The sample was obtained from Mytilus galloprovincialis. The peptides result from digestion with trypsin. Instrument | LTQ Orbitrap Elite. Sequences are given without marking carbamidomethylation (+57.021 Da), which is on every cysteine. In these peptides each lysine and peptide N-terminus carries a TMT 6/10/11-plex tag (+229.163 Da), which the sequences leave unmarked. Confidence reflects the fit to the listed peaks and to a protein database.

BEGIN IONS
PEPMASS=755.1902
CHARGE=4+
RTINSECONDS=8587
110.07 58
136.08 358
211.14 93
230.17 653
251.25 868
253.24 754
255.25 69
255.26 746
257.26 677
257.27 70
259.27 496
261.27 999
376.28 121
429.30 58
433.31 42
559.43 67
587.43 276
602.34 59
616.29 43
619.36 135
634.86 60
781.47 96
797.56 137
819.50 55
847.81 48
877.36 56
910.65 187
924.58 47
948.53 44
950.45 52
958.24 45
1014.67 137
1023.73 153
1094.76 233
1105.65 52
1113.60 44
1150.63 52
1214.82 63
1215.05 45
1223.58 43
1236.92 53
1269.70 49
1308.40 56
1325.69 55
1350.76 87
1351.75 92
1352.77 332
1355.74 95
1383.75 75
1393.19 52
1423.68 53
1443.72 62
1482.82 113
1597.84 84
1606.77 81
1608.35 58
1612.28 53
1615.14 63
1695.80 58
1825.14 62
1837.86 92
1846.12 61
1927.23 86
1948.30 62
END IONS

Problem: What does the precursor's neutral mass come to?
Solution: Multiplying (m/z − 1.00728) by 4 gives a neutral mass of 3016.732 Da.

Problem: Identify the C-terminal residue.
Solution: Lysine, i.e. K.

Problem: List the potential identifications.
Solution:
1. KPLIIAYYDVDYEKNEK: 99%

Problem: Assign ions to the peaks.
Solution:
immonium Y: 136.08
intact tag: 230.17
y1: 376.28
a1: 559.43
b1: 587.43
y3-NH3: 602.34
y3: 619.36
y6++: 634.86
b3: 797.56
b4: 910.65
b12-NH3++: 948.53
b5: 1023.73
b6: 1094.76
y5: 1105.65
y7: 1383.75
y8: 1482.82
y9: 1597.84

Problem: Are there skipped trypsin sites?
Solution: The enzyme failed to cut after K14, giving a count of 1.

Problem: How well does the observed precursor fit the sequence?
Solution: m/z calculated: 755.1897. Resulting error: +0.7 ppm.

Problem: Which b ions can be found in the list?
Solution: b1, b3, b4, b5 and b6.